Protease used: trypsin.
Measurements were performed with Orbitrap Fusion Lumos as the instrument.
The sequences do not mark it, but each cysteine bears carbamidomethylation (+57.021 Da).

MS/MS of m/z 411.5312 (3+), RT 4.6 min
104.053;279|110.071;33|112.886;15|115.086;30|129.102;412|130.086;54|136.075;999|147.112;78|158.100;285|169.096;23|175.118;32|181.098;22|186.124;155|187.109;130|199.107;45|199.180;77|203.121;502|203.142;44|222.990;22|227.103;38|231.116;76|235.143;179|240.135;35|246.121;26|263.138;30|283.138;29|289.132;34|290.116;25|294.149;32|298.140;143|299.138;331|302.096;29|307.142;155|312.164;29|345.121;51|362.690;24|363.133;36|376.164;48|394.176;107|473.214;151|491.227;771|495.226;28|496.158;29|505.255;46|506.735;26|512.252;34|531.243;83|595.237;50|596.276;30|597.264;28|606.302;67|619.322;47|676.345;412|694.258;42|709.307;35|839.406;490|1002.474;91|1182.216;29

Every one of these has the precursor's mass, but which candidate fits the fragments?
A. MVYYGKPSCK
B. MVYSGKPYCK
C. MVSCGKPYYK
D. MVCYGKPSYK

Candidate A, MVYYGKPSCK. Matches among the b and y ions: 10 for A, 6 for B, 3 for C and 4 for D.

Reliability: firm
Annotated peaks:
| m/z | ion |
|---|---|
| 147.112 | y1 |
| 307.142 | y2 |
| 491.227 | y4 |
| 246.121 | y4++ |
| 619.322 | y5 |
| 676.345 | y6 |
| 1002.474 | y8 |
| 231.116 | b2 |
| 394.176 | b3 |
| 839.406 | b7 |
| 129.102 | y1-H2O |
| 130.086 | y1-NH3 |
| 289.132 | y2-H2O |
| 290.116 | y2-NH3 |
| 473.214 | y4-H2O |
| 376.164 | b3-H2O |
| 203.121 | a2 |
| 186.124 | int. GK |
| 235.143 | int. VY-CO |
| 263.138 | int. VY |
| 345.121 | int. PSC |
| 512.252 | int. YYGK |
| 104.053 | imm(M) |
| 136.075 | imm(Y) |